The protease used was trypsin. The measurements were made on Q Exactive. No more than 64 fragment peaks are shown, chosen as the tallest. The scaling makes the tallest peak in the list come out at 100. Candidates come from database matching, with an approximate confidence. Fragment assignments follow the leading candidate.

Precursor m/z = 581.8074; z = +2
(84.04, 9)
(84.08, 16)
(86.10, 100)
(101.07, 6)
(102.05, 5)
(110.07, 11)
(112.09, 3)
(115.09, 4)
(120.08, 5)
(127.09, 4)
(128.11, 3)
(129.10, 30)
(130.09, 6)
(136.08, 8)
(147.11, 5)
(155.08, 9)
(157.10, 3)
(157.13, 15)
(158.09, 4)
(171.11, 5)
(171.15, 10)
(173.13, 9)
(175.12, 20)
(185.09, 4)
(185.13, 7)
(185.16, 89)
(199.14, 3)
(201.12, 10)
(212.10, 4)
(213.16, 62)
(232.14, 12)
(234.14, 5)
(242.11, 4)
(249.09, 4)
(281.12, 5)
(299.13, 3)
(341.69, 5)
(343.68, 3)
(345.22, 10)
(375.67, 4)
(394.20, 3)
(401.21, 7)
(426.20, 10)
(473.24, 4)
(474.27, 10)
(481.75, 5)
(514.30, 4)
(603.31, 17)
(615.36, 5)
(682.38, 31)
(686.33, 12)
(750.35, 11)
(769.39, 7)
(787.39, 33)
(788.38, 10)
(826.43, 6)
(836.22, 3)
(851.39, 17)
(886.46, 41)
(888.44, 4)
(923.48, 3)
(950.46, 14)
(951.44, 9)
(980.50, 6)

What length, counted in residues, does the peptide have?
Peptide length = 10 residues.

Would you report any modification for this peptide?
Yes, specifically oxidation on M5.

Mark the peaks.
86.10: imm. L/I; 185.16: a2; 213.16: b2; 886.46: y8-CH4SO; 787.39: y7-CH4SO; 175.12: y1; 851.39: y7; 603.31: y5; 950.46: y8; 232.14: y2; 750.35: y6; 201.12: int. VT; 474.27: y4; 345.22: y3; 426.20: y7++; 171.15: int. VV-CO; 84.04: imm. E-H2O; 173.13: int. VT-CO; 102.05: imm. E; 171.11: int. LG; 375.67: y6++; 158.09: y1-NH3; 249.09: int. TM[Oxidation]; 199.14: int. VV; 343.68: y6-CH4SO++; 394.20: y7-CH4SO++; 112.09: imm. R-NH3

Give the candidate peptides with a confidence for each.
LVVTM[Oxidation]EELGR, probability 99%

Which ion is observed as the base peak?
m/z 86.10 is imm. L/I: the immonium ion of leucine or isoleucine.

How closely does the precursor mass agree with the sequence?
Against the calculated m/z of 581.8105, the error is -5.3 ppm.